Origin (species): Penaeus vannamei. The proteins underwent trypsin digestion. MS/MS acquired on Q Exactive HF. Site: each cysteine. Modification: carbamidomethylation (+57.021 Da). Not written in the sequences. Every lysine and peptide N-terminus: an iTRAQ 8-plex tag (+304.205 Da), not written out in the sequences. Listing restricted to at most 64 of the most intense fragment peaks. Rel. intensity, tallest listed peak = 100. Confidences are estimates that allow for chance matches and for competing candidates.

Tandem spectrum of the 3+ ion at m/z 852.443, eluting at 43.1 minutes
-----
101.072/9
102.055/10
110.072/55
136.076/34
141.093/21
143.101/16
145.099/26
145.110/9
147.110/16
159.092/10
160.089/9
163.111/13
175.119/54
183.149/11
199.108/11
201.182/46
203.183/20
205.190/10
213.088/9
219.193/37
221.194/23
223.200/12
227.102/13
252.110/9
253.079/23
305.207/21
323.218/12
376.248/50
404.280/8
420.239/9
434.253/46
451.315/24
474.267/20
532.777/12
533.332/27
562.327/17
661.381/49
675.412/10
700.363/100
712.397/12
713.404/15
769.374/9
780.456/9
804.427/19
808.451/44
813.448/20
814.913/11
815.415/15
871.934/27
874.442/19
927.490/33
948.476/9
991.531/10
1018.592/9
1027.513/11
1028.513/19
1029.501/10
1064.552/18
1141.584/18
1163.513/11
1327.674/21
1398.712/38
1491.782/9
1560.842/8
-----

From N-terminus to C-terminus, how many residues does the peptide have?
20 residues in total.

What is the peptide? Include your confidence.
1) EVQFPLGEGTEHNIPEGLER | firm

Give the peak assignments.
175.119	y1
474.267	y4
700.363	y6
813.448	y7
927.490	y8
1064.552	y9
532.777	y9++
769.374	y14++
874.442	y16++
434.253	b1
533.332	b2
661.381	b3
808.451	b4
1018.592	b6
1491.782	b11
814.913	b12++
871.934	b13++
780.456	a4
199.108	int(PE-CO)
227.102	int(PE)
252.110	int(HN)
101.072	immonium Q
102.055	immonium E
110.072	immonium H
815.415	b12++ iso1

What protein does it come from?
peptidylprolyl isomerase (C7M84_014812, A0A423SSG0), residues 189 to 208 (not unique: other genes encoding it, 1).

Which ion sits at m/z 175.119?
m/z 175.119 is assigned as y1, that is, the last residue (R), charge 1+.